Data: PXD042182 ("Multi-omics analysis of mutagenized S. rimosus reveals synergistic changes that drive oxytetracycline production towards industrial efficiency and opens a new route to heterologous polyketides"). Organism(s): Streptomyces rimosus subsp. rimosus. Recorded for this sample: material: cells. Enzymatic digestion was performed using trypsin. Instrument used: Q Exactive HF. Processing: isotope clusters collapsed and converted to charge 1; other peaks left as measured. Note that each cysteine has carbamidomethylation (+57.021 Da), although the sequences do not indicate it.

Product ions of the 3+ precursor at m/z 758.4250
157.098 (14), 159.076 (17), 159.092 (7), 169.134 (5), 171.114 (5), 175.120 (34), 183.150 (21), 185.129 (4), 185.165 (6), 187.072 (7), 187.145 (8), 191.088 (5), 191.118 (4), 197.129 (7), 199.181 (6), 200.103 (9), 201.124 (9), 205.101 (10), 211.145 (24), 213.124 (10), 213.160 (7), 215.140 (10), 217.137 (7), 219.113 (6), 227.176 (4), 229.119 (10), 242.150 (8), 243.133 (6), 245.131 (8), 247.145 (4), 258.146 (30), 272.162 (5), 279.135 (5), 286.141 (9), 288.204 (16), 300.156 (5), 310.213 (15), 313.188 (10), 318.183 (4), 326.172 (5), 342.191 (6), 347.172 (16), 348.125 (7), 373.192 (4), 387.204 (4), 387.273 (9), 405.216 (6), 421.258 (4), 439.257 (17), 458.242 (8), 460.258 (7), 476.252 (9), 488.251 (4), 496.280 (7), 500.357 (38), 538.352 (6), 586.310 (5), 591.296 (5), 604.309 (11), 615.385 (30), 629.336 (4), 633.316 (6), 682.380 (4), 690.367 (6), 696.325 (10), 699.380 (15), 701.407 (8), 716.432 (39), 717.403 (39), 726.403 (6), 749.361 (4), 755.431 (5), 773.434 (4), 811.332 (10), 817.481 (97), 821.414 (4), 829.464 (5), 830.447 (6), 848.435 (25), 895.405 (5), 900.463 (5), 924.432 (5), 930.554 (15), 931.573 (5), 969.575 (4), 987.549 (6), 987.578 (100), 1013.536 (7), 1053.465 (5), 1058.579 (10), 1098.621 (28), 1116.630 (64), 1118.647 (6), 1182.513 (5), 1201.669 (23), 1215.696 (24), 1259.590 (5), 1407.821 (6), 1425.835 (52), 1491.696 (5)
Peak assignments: 175.120 (y1) | 288.204 (y2) | 387.273 (y3) | 500.357 (y4) | 615.385 (y5) | 716.432 (y6) | 817.481 (y7) | 987.578 (y9) | 1116.630 (y10) | 1215.696 (y11) | 1425.835 (y13) | 159.076 (b2) | 258.146 (b3) | 405.216 (b4) | 476.252 (b5) | 604.309 (b6) | 848.435 (b8) | 1058.579 (b10) | 969.575 (y9-H2O) | 1098.621 (y10-H2O) | 1407.821 (y13-H2O) | 387.204 (b4-H2O) | 458.242 (b5-H2O) | 699.380 (b7-H2O) | 171.114 (int. AV) | 183.150 (int. PL-CO) | 185.165 (int. LV-CO) | 187.072 (int. EG) | 187.145 (int. LT-CO) | 191.118 (int. FA-CO) | 197.129 (int. LT-H2O) | 200.103 (int. AQ) | 201.124 (int. VE-CO) | 211.145 (int. PL) | 213.160 (int. LV) | 215.140 (int. LT) | 217.137 (int. LM-CO) | 219.113 (int. FA) | 229.119 (int. VE) | 242.150 (int. QL) | 245.131 (int. LM) | 247.145 (int. VF) | 272.162 (int. GLT) | 286.141 (int. VEG) | 300.156 (int. EGL) | 310.213 (int. PLV) | 313.188 (int. AQL) | 318.183 (int. AVF) | 347.172 (int. FAQ) | 373.192 (int. QLM) | 439.257 (int. PLVE) | 460.258 (int. FAQL) | 496.280 (int. PLVEG)
Sequences that fit:
* SAVFAQLMPLVEGLTTDLVLR [99%]
Explained intensity: 74%
Cleavages seen: 16 of 20
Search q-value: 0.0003
Organism: Streptomyces rimosus
Measured neutral mass: 2272.253 Da
Order not fixed by the main ion series: S1-A2, L7-M8, P9-L10, G13-L14